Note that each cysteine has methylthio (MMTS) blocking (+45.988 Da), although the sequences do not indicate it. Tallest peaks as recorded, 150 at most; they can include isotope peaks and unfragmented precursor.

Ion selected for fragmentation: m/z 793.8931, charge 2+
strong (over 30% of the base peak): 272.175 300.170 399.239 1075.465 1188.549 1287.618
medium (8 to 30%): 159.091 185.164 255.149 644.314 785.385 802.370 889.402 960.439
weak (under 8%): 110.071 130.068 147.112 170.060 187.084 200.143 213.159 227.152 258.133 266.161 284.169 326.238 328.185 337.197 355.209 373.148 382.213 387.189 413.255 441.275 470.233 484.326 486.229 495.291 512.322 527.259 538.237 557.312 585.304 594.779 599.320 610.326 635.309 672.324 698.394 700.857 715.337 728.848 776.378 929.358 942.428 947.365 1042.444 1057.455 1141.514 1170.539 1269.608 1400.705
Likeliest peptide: WLVIDASSSTGDAHK, secure
Mods: none | Formula: C69H107N19O24 | Bond coverage: 13 of 14 | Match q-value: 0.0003 | Residues whose order the peaks leave open: S9-T10
Peak labels: 110.071 imm(H), 147.112 y1, 159.091 imm(W), 185.164 int LV-CO, 213.159 int LV, 266.161 y2-H2O, 272.175 a2, 284.169 y2, 300.170 b2, 328.185 int VID, 337.197 y3-H2O, 355.209 y3, 387.189 int IDAS, 399.239 b3, 470.233 y4, 484.326 a4, 512.322 b4, 527.259 y5, 538.237 y11^2, 594.779 y12^2, 635.309 y13-H2O^2, 644.314 y13^2, 698.394 b6, 700.857 y14^2, 715.337 y7, 785.385 precursor-NH3^2, 802.370 y8, 889.402 y9, 942.428 y10-H2O, 960.439 y10, 1057.455 y11-H2O, 1075.465 y11, 1170.539 y12-H2O, 1188.549 y12, 1269.608 y13-H2O, 1287.618 y13, 1400.705 y14

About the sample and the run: Species of origin: Heligmosomoides polygyrus bakeri. The sample: material: excretory-secretory products; time: L4 stage (6 days post infection). The proteins had been digested by trypsin. Mass spectrometer: LTQ Orbitrap Elite.